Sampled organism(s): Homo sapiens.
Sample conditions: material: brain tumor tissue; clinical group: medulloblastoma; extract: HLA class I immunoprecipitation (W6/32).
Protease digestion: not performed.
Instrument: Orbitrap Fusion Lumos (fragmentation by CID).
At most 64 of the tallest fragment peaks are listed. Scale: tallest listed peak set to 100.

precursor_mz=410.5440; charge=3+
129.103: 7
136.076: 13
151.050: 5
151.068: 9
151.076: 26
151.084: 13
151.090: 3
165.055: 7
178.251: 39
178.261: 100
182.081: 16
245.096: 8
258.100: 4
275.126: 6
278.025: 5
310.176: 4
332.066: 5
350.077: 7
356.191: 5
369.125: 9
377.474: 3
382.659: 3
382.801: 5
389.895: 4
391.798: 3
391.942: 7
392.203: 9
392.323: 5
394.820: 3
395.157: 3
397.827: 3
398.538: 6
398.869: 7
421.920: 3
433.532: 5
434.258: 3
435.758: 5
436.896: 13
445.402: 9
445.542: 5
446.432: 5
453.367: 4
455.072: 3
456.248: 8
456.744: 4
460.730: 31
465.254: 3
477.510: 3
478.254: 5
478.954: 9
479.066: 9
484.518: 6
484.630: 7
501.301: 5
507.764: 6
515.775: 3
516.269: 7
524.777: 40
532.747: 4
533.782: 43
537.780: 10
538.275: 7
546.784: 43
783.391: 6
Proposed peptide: HHRINFDKY (probable, 95%)
Modified residues: none | Chemical formula: C56H80N18O14 | Mass error: +0.0 ppm | Share of listed intensity explained: 28% | Bond coverage: 4 of 8 | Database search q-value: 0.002 | Source protein: Large ribosomal subunit protein uL15 (RPL27A, P46776) | Observed mass: 1228.610 Da | Stretches of unproven order: R3-D7
Identified fragments:
129.103: 7 = ?
136.076: 13 = imm(Y)
151.050: 5 = ?
151.068: 9 = ?
151.076: 26 = ?
151.084: 13 = ?
151.090: 3 = ?
165.055: 7 = ?
178.251: 39 = ?
178.261: 100 = ?
182.081: 16 = y1+
245.096: 8 = ?
258.100: 4 = ?
275.126: 6 = b2+
278.025: 5 = ?
310.176: 4 = y2+
332.066: 5 = ?
350.077: 7 = ?
356.191: 5 = ?
369.125: 9 = ?
377.474: 3 = ?
382.659: 3 = ?
382.801: 5 = ?
389.895: 4 = ?
391.798: 3 = ?
391.942: 7 = ?
392.203: 9 = ?
392.323: 5 = ?
394.820: 3 = ?
395.157: 3 = ?
397.827: 3 = ?
398.538: 6 = ?
398.869: 7 = ?
421.920: 3 = ?
433.532: 5 = ?
434.258: 3 = ?
435.758: 5 = ?
436.896: 13 = ?
445.402: 9 = ?
445.542: 5 = ?
446.432: 5 = ?
453.367: 4 = ?
455.072: 3 = ?
456.248: 8 = ?
456.744: 4 = ?
460.730: 31 = b7++
465.254: 3 = ?
477.510: 3 = ?
478.254: 5 = y7++
478.954: 9 = ?
479.066: 9 = ?
484.518: 6 = ?
484.630: 7 = ?
501.301: 5 = ?
507.764: 6 = ?
515.775: 3 = b8-H2O++
516.269: 7 = b8-NH3++
524.777: 40 = b8++
532.747: 4 = ?
533.782: 43 = ?
537.780: 10 = y8-H2O++
538.275: 7 = y8-NH3++
546.784: 43 = y8++
783.391: 6 = ?